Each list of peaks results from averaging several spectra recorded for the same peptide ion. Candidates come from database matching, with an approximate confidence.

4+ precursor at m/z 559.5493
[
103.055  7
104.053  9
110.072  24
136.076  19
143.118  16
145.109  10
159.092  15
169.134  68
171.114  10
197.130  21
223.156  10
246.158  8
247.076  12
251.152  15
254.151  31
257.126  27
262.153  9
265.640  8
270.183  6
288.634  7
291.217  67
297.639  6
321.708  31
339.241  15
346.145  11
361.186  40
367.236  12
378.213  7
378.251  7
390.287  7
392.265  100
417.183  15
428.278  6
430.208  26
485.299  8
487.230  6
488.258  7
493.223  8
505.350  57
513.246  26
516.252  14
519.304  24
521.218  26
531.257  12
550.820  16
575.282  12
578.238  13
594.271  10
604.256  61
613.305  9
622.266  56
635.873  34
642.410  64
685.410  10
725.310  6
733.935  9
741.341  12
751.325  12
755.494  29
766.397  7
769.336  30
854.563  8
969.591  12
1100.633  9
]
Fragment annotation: 291.217 y1+ +K(itraq4) | 392.265 y2+ +T | 505.350 y3+ +I | 642.410 y4+ +H | 321.708 y4++ | 755.494 y5+ +I | 378.251 y5++ | 854.563 y6+ +V | 969.591 y7+ +D | 485.299 y7++ | 1100.633 y8+ +M | 550.820 y8++ | 635.873 y10++ +GL | 685.410 y11++ +V | 733.935 y12++ +P | 246.158 b1+ +(itraq4)-T | 361.186 b2+ +D | 521.218 b3+ +C(cam) | 622.266 b4+ +T | 769.336 b5+ +F | 604.256 b4-H2O+ | 751.325 b5-H2O+ | 493.223 a3+ | 594.271 a4+ | 741.341 a5+ | 143.118 int(GL-CO) | 169.134 int(PV-CO) | 171.114 int(GL) | 197.130 int(PV) | 223.156 int(IH-CO) | 247.076 int(MD) | 251.152 int(IH) | 254.151 int(PVG) | 270.183 int(VGL) | 346.145 int(MDV) | 367.236 int(PVGL) | 417.183 int(GLMD) | 613.305 int(PVGLMD) | 104.053 M immonium | 110.072 H immonium | 145.109 cleaved tag
Putative peptide: (itraq4)-TDC(cam)TFPVGLMDVIHITK(itraq4) (0.99)
Calculated mass: 2234.1683 Da
Cleavages seen: 15 of 16
Residues the ladder does not order: G8-L9

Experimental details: The biological material was derived from Plasmodium falciparum. Acquired with HCD fragmentation.